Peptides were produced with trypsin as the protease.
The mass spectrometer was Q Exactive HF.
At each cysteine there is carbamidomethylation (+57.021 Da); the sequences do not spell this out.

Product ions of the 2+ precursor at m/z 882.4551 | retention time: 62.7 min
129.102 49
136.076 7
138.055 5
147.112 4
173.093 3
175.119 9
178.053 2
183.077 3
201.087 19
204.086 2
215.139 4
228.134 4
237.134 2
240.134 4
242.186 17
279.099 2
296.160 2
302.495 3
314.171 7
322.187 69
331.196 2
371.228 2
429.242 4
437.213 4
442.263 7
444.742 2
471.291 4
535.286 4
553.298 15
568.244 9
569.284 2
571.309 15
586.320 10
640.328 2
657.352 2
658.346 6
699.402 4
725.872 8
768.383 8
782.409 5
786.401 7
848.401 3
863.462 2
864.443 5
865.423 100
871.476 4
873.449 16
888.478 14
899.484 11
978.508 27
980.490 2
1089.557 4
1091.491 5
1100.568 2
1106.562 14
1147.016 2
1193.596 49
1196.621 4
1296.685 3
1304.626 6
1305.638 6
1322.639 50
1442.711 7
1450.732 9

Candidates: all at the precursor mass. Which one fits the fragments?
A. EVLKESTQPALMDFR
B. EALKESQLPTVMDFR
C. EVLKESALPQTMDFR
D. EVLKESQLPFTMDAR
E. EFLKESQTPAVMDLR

EALKESQLPTVMDFR, labeled B.

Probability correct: 99%
Annotation: 173.093 a2, 175.119 y1, 183.077 b2-H2O, 201.087 b2, 242.186 int(LK), 296.160 b3-H2O, 314.171 b3, 322.187 y2, 371.228 int(LKE), 437.213 y3, 442.263 b4, 553.298 b5-H2O, 571.309 b5, 640.328 b6-H2O, 658.346 b6, 725.872 y12 2+, 782.409 y13 2+, 786.401 b7, 848.401 y7-NH3, 865.423 y7, 873.449 p-H2O 2+, 899.484 b8, 978.508 y8, 1106.562 y9, 1193.596 y10, 1304.626 y11-H2O, 1305.638 y11-H2O isotope, 1322.639 y11, 1442.711 b13, 1450.732 y12